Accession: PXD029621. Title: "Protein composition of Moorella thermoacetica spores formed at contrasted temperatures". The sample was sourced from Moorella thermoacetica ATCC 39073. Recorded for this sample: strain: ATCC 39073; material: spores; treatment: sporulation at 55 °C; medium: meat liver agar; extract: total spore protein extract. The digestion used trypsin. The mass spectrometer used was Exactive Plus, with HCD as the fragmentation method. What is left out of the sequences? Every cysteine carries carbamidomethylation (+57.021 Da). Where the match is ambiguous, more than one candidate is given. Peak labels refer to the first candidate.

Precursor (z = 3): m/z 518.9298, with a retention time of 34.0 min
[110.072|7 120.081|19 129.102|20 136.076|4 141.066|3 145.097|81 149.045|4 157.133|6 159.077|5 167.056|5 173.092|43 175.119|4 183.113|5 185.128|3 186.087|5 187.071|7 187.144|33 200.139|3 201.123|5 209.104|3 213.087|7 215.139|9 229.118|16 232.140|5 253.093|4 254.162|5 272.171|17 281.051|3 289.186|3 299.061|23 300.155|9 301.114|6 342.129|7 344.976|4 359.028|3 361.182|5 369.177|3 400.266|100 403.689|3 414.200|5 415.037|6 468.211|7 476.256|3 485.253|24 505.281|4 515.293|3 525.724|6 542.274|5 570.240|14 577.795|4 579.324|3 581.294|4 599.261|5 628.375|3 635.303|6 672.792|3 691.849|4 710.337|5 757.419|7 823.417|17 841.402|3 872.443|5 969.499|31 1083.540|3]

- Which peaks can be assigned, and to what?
  400.266 = y3 +PRK, 515.293 = y4 +D, 628.375 = y5 +I, 757.419 = y6 +E, 872.443 = y7 +D, 969.499 = y8 +P, 485.253 = y8++, 1083.540 = y9 +N, 542.274 = y9++, 577.795 = y10++ +A, 635.303 = y11++ +D, 691.849 = y12++ +L, 173.092 = b2 +TA, 129.102 = y1-H2O, 145.097 = a2, 157.133 = AL-CO internal, 159.077 = DA-CO internal, 185.128 = AL internal, 186.087 = AN internal, 187.071 = DA internal, 201.123 = LD-CO internal, 213.087 = PD internal, 229.118 = LD internal, 254.162 = PR internal, 300.155 = ALD internal, 301.114 = DAN internal, 342.129 = PDE internal, 414.200 = LDAN internal, 570.240 = PDEID internal

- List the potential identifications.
  TALDANPDEIDPRK
Estimated probability: 0.99
Alternative assignments: -

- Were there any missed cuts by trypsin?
  1 skipped, after R13.